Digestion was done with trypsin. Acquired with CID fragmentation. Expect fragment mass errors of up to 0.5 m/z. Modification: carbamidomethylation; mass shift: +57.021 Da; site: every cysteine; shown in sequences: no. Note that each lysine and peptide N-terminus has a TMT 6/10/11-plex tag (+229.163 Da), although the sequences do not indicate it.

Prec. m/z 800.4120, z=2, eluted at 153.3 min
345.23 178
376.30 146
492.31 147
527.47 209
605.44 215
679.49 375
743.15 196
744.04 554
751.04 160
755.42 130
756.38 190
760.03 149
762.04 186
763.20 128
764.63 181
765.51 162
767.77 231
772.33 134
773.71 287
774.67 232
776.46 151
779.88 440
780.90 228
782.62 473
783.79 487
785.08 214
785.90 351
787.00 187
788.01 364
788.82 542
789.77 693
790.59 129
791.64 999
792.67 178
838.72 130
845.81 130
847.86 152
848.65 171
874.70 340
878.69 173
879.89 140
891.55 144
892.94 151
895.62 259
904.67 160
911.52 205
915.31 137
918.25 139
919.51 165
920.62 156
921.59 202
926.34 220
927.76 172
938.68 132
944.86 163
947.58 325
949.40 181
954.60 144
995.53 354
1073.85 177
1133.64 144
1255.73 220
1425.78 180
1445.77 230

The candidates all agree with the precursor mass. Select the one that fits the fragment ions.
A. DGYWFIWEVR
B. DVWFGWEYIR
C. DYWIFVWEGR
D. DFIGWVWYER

DFIGWVWYER, candidate D. b and y ions with a match: 4 for A, 3 for B, 4 for C and 11 for D.

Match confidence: almost certain
Explained peaks:
  345.23 b1
  492.31 b2
  605.44 b3
  791.64 parent-H2O^2
  848.65 b5
  938.68 y6
  947.58 b6
  995.53 y7
  1133.64 b7
  1255.73 y9
  1425.78 b9